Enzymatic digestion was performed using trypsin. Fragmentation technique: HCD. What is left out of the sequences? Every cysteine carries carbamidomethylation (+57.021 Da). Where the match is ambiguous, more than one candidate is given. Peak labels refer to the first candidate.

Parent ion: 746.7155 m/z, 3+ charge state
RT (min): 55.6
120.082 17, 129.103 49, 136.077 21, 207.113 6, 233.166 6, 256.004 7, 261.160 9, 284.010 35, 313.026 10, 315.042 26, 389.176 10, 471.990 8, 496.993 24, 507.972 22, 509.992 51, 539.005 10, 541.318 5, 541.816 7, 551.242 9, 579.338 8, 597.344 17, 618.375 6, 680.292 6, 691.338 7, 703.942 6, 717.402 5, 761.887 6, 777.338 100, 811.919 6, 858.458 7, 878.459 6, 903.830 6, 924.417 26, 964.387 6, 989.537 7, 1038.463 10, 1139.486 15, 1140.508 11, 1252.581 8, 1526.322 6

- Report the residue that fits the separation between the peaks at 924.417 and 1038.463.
  A residue mass of 114.043, that of asparagine (N), matches the observed gap of 114.046.

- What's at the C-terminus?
  It is arginine (R).

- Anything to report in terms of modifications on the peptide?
  Affirmative: cyclisation to pyroglutamate on the N-terminus.

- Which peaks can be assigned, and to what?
  y4 (551.242), y5 +E (680.292), y6 +P (777.338), y6²⁺ (389.176), y7 +F (924.417), y8 +N (1038.463), y9 +T (1139.486), y10 +L (1252.581), b5 (597.344), b7 +NF (858.458), y16-H2O²⁺ (989.537), b5-H2O (579.338), b9-H2O²⁺ (541.318), b9-NH3²⁺ (541.816), Imm-F (120.082)

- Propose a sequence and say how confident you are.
  [Gln->pyro-Glu]-QMIKINFKLTNFPEMMNR, 99%

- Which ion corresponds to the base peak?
  The m/z 777.338 peak is y6, meaning the last 6 residues (PEMMNR), charge 1+.

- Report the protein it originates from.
  COP9 signalosome complex subunit 2 (COPS2, P61201), residues 74 to 91.

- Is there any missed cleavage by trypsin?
  missed=2; after K4 and K8.

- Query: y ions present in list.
  y4, y5, y6, y7, y8, y9 and y10.